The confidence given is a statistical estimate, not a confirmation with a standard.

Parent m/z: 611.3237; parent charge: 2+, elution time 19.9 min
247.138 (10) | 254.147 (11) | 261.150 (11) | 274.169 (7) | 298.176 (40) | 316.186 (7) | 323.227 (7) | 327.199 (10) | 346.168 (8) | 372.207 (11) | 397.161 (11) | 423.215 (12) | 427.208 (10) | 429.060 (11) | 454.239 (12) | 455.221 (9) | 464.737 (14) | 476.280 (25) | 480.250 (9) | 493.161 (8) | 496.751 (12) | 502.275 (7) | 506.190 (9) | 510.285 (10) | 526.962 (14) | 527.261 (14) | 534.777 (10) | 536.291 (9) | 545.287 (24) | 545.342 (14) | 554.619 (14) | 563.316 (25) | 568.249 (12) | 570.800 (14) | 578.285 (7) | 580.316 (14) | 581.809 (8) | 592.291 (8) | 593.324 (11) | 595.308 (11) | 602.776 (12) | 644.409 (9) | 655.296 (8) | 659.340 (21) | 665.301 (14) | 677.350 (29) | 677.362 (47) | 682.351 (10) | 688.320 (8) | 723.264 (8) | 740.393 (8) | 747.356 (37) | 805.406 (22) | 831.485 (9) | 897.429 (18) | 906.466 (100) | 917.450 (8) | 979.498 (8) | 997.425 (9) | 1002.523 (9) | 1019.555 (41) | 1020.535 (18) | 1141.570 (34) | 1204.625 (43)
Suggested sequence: TTITQNSLTSR, probability 99%
Formula: C49H88N16O20; Calculated monoisotopic mass: 1220.6361 Da; Share of listed intensity explained: 37%; Bonds covered: 6 of 10; From protein: OAR protein (CCNA_00974, A0A0H3C6X0); Location: 292-302
Fragment ions:
ion	m/z
y4	476.28
y5	563.32
y6	677.36
y7	805.41
y8	906.47
y9	1019.56
y9^2	510.29
b3	316.19
b5	545.29
b6	659.34
y3-NH3	346.17
y9-NH3	1002.52
b3-H2O	298.18

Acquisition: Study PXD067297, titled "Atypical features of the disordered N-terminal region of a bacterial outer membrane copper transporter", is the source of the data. Taxon: Caulobacter vibrioides NA1000. Experimental condition: strain: NA1000; medium: PYE. Cleavage enzyme: trypsin. The spectra were recorded on timsTOF Pro.